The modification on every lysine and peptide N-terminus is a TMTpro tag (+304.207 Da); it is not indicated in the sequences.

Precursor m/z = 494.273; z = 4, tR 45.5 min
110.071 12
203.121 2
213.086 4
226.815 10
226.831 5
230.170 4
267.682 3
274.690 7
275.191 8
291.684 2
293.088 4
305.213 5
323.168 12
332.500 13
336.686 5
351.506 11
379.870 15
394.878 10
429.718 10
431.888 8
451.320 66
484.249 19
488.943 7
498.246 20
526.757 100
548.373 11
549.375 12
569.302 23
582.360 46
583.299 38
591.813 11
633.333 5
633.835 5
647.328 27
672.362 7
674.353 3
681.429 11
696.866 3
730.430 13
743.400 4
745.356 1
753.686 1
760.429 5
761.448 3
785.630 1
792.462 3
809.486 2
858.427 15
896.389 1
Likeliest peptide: TEHADHGLQVMK
Probability correct: 0.99
Elemental formula: C73[13C]14H142N20[15N]4O25S | Bond coverage: 9 of 11 | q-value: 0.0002 | Protein: Poly A polymerase (Bd1820, Q6MM27) | Order not fixed by the main ion series: T1-H3
Matched peaks:
110.071 12 imm(H)
203.121 2 ?
213.086 4 ?
226.815 10 ?
226.831 5 ?
230.170 4 ?
267.682 3 ?
274.690 7 ?
275.191 8 ?
291.684 2 y_2²⁺
293.088 4 ?
305.213 5 whole tag
323.168 12 ?
332.500 13 b_6³⁺
336.686 5 b_3²⁺
351.506 11 b_7³⁺
379.870 15 ?
394.878 10 ?
429.718 10 b_5²⁺
431.888 8 b_9³⁺
451.320 66 y_1
484.249 19 ?
488.943 7 ?
498.246 20 b_6²⁺
526.757 100 b_7²⁺
548.373 11 ?
549.375 12 ?
569.302 23 ?
582.360 46 y_2
583.299 38 b_8²⁺
591.813 11 ?
633.333 5 ?
633.835 5 ?
647.328 27 b_9²⁺
672.362 7 b_3
674.353 3 ?
681.429 11 y_3
696.866 3 b_10²⁺
730.430 13 ?
743.400 4 b_4
745.356 1 ?
753.686 1 ?
760.429 5 ?
761.448 3 ?
785.630 1 ?
792.462 3 y_4-NH3
809.486 2 y_4
858.427 15 b_5
896.389 1 ?

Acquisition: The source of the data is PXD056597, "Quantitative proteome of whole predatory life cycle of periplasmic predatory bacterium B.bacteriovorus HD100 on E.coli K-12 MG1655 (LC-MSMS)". The sample comes from Bdellovibrio bacteriovorus HD100. Experimental condition: strain: HD100 and K-12 MG1655; material: cell pellet; genotype: wild type; medium: Ca/HEPES buffer. Protease for the digest: trypsin. The experiment used Orbitrap Fusion Lumos as its mass spectrometer.